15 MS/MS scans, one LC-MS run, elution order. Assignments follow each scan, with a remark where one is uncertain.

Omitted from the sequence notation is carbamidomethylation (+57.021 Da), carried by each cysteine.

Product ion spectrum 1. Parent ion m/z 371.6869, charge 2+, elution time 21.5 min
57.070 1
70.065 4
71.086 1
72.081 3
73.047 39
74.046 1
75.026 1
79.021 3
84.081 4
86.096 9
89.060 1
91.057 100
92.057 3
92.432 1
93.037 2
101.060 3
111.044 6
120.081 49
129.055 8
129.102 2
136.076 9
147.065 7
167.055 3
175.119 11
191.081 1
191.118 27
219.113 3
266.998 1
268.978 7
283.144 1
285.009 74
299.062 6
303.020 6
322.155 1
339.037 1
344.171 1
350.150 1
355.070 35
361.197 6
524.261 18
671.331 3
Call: unknown

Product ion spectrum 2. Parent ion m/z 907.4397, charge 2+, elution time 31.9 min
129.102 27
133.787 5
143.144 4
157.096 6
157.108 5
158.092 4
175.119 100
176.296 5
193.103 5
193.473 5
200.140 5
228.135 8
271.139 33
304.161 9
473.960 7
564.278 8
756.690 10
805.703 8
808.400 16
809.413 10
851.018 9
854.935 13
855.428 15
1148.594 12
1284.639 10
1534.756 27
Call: KEDLDENYRAYLER
Certainty: uncertain
Could also be: -
Assigned peaks:
175.119 → y1
304.161 → y2
157.108 → y1-H2O
158.092 → y1-NH3

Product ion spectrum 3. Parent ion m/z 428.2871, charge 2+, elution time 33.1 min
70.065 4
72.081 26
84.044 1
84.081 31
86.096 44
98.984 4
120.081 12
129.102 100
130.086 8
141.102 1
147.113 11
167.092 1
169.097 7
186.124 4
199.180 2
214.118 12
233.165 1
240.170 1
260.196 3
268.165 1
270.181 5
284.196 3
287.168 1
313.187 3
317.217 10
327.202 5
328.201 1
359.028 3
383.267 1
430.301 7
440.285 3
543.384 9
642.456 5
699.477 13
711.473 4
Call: KSPLVIAK
Certainty: uncertain
Could also be: -
Assigned peaks:
129.102 → y1-H2O
86.096 → L/I immonium
84.081 → K-NH3 immonium
72.081 → V immonium
147.113 → y1
543.384 → y5
130.086 → y1-NH3
430.301 → y4
70.065 → P immonium
313.187 → b3
284.196 → internal VIA

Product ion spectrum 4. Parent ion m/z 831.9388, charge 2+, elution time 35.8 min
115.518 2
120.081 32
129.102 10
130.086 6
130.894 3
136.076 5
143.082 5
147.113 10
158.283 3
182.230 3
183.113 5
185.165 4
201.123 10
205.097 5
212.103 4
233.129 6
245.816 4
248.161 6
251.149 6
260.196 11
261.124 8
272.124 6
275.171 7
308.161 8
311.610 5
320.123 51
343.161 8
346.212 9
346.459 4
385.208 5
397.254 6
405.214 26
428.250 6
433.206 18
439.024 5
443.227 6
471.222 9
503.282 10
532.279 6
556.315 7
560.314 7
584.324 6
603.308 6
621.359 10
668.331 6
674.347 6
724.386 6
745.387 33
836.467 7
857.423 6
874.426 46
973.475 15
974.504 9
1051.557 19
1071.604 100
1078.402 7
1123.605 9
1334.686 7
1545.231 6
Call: FGDLVESADNVQKLK
Certainty: probable
Could also be: -
Assigned peaks:
320.123 → b3
120.081 → F immonium
405.214 → a4
433.206 → b4
260.196 → y2
129.102 → y1-H2O
147.113 → y1
130.086 → y1-NH3
532.279 → b5
385.208 → internal GDLV
205.097 → b2

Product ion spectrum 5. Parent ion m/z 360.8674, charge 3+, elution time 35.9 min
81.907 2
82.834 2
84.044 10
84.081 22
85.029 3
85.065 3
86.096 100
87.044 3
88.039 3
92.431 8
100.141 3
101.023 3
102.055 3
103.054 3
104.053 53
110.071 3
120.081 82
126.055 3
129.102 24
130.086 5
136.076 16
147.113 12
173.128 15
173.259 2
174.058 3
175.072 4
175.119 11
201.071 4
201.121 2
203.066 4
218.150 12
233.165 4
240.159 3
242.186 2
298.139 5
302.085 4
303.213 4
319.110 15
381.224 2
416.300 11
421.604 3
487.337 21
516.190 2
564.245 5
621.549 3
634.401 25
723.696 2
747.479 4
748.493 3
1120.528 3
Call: MDSLFALKR
Certainty: probable
Could also be: -
Assigned peaks:
86.096 → L/I immonium
120.081 → F immonium
104.053 → M immonium
634.401 → y5
84.081 → K-NH3 immonium
487.337 → y4
173.128 → internal SL-CO
175.119 → y1
416.300 → y3
747.479 → y6
203.066 → internal DS
303.213 → y2
175.072 → internal DS-CO
88.039 → D immonium
242.186 → internal LK
201.121 → internal SL

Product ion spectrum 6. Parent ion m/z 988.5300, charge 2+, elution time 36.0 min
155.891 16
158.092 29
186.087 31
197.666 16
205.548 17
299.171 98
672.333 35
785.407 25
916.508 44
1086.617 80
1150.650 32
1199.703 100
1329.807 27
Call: NALSSQAIIATNM[Oxidation]SNLALK
Certainty: uncertain
Could also be: -
Assigned peaks:
299.171 → b3
672.333 → b7
186.087 → b2
158.092 → a2
785.407 → b8

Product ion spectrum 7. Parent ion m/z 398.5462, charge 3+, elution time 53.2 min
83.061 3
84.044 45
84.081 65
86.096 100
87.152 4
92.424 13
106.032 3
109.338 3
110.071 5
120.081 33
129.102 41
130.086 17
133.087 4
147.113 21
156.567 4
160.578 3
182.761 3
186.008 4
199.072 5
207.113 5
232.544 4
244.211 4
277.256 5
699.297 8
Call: no peptide assigned

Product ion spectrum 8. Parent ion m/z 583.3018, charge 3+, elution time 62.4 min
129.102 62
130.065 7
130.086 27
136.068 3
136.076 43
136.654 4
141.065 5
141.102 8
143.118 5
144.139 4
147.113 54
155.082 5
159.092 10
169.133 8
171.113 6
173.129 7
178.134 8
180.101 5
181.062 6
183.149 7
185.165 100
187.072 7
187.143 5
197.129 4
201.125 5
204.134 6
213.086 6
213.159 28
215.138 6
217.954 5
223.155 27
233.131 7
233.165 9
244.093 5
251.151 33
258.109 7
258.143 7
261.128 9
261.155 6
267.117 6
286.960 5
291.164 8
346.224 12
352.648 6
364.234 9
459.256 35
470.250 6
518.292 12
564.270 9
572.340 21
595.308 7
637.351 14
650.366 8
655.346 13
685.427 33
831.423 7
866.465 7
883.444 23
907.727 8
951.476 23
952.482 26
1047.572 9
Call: HILWSIDPMHGNTVK
Certainty: probable
Could also be: -
Assigned peaks:
129.102 → y1-H2O
147.113 → y1
251.151 → b2
223.155 → a2
130.086 → y1-NH3
883.444 → y8
637.351 → b5
655.346 → y6
518.292 → y5
346.224 → b3-H2O
159.092 → W immonium
364.234 → b3

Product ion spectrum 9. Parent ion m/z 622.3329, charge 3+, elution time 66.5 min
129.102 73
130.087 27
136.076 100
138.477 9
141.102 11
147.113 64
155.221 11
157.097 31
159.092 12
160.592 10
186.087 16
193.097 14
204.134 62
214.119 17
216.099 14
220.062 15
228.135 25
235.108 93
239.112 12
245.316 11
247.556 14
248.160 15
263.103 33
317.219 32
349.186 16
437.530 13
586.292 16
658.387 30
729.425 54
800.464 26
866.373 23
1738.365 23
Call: VGGYTASLTTNAANLNIGK
Certainty: probable
Could also be: -
Assigned peaks:
136.076 → Y immonium
129.102 → a2
147.113 → y1
204.134 → y2
729.425 → y7
317.219 → y3
157.097 → b2
658.387 → y6
130.087 → y1-NH3
800.464 → y8
228.135 → internal NL
214.119 → b3
186.087 → internal NA
216.099 → internal TN

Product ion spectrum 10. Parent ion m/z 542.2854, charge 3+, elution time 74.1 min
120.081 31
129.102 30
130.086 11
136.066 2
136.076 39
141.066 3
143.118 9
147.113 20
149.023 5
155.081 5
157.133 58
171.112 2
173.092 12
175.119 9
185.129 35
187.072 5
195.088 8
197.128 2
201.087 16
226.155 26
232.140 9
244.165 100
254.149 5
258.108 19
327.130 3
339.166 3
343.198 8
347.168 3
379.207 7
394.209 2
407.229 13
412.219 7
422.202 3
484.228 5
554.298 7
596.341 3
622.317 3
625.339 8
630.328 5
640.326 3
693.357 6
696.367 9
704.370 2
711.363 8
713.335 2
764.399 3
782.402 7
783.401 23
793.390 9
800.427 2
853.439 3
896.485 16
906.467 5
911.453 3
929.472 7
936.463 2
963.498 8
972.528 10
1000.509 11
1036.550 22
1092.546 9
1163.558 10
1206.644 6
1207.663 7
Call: no reliable match

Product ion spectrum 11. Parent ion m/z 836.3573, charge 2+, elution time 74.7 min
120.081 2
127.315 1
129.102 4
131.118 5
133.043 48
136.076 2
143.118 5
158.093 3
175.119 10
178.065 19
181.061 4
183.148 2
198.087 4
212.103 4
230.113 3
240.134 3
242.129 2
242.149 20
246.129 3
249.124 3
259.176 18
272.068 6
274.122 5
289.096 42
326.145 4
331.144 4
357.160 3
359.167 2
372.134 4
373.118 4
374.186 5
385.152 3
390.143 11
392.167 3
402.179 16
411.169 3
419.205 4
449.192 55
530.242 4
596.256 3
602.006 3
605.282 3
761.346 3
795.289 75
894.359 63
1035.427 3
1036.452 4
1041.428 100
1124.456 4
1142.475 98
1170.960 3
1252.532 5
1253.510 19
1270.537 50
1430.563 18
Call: unidentified

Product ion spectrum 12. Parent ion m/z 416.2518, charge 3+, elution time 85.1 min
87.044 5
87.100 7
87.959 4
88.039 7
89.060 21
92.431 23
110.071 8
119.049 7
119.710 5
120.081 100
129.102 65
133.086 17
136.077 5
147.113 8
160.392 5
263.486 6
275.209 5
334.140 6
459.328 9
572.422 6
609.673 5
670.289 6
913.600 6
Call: FGEIDIIALKK
Certainty: probable
Could also be: -
Assigned peaks:
120.081 → F immonium
129.102 → y1-H2O
459.328 → y4
147.113 → y1
88.039 → D immonium
334.140 → b3
913.600 → y8
572.422 → y5
275.209 → y2

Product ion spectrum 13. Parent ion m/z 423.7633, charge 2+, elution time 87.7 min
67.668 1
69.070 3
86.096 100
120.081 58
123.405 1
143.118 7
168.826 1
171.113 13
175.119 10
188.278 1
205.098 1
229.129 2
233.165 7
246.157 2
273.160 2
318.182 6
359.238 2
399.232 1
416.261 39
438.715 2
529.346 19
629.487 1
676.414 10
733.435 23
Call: LGYIPKR
Certainty: uncertain
Could also be: -
Assigned peaks:
86.096 → L/I immonium
733.435 → y6
171.113 → b2
175.119 → y1
676.414 → y5
143.118 → a2

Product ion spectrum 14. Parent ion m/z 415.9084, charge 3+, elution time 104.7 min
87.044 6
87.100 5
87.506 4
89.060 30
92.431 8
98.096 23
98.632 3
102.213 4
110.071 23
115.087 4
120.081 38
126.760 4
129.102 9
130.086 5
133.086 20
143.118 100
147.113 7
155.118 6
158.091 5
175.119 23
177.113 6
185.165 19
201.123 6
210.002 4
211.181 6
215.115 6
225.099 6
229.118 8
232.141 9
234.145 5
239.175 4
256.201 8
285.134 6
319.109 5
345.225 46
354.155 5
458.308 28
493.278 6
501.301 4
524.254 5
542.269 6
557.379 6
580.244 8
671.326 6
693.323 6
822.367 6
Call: none found

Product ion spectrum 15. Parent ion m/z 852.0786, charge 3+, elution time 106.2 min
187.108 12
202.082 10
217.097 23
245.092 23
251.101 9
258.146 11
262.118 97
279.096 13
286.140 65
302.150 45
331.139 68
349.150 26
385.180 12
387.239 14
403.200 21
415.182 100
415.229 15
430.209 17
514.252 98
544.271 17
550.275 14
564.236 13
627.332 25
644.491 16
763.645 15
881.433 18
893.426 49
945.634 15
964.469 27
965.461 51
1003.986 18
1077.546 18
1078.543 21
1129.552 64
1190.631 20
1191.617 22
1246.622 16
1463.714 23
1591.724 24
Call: no reliable match

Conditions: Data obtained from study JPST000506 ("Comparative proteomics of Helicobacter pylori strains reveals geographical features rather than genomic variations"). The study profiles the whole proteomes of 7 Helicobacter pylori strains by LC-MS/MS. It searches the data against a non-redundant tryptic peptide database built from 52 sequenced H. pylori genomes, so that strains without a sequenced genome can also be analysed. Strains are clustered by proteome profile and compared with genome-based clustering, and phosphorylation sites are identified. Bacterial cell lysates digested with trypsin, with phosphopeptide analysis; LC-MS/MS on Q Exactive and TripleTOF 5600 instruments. Conditions of this sample: organism: Helicobacter pylori. enzyme=trypsin.